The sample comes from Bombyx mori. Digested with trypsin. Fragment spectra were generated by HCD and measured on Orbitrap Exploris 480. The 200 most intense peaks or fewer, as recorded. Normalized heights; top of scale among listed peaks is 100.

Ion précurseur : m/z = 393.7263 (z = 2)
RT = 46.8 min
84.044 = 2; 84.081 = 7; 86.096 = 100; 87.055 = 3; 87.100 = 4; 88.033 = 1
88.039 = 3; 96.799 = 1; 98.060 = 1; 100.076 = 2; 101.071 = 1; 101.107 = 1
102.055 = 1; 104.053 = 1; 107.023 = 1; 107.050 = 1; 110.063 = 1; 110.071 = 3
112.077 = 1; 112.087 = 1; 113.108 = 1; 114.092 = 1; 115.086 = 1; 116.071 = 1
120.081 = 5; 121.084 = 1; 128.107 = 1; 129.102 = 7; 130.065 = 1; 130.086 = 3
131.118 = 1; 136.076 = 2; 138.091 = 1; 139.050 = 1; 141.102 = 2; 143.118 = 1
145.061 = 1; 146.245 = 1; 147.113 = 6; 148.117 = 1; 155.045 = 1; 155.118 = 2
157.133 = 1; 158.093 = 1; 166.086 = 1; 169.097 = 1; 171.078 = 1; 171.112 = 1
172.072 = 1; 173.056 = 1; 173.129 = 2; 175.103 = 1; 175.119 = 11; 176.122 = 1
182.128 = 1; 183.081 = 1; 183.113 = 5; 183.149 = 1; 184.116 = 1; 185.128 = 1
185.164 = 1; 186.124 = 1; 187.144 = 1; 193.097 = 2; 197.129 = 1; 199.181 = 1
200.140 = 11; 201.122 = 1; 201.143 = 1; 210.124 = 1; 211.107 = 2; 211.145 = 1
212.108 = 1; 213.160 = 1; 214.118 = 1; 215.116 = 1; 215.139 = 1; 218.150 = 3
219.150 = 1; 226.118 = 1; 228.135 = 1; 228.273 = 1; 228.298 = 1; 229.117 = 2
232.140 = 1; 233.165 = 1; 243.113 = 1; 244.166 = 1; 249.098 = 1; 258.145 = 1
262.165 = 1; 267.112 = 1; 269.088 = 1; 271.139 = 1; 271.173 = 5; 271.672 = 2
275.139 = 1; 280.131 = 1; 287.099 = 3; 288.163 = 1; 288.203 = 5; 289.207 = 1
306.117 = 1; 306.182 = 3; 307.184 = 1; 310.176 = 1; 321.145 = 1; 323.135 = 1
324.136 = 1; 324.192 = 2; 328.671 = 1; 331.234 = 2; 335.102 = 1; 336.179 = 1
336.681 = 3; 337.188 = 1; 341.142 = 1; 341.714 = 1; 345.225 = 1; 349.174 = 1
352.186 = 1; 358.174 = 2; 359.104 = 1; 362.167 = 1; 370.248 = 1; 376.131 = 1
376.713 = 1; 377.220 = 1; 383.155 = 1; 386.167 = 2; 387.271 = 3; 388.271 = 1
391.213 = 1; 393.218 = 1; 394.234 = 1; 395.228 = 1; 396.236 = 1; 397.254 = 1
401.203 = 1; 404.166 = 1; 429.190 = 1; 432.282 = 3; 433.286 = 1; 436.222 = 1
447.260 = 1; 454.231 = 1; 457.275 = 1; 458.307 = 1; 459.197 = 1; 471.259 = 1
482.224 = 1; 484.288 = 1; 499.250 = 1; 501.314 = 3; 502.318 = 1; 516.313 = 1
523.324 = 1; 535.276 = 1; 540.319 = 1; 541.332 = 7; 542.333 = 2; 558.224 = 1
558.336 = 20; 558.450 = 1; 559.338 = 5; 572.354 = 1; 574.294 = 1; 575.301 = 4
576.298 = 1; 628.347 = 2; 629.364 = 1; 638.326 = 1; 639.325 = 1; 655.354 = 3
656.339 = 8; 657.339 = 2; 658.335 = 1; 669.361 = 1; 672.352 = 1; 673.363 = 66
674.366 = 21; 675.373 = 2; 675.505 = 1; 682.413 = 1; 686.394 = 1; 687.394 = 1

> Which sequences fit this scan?
LN(deam)GNVLR
Confidence in the match: almost certain

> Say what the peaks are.
* 175.119 = y1
* 288.203 = y2
* 387.271 = y3
* 501.314 = y4
* 558.336 = y5
* 673.363 = y6
* 337.188 = y6^2+
* 229.117 = b2
* 499.250 = b5
* 158.093 = y1-NH3
* 370.248 = y3-NH3
* 484.288 = y4-NH3
* 656.339 = y6-NH3
* 328.671 = y6-NH3^2+
* 211.107 = b2-H2O
* 383.155 = b4-NH3
* 482.224 = b5-NH3
* 201.122 = a2
* 258.145 = a3
* 471.259 = a5
* 145.061 = internal N(deam)G-CO
* 172.072 = internal GN
* 173.056 = internal N(deam)G
* 185.164 = internal VL-CO
* 186.124 = internal NV-CO
* 213.160 = internal VL
* 214.118 = internal NV
* 271.139 = internal GNV
* 287.099 = internal N(deam)GN
* 386.167 = internal N(deam)GNV
* 86.096 = L/I immonium
* 87.055 = N immonium
* 112.087 = R-NH3 immonium
* 87.100 = L/I immonium 13C
* 176.122 = y1 13C
* 212.108 = b2-H2O 13C
* 289.207 = y2 13C
* 388.271 = y3 13C
* 502.318 = y4 13C
* 559.338 = y5 13C
* 657.339 = y6-NH3 13C
* 674.366 = y6 13C
* 675.373 = y6 13C2

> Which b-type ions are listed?
b2 and b5.

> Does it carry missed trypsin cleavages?
Zero missed sites.

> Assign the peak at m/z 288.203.
The peak at m/z 288.203 is y2: the last 2 residues (LR), charge 1+.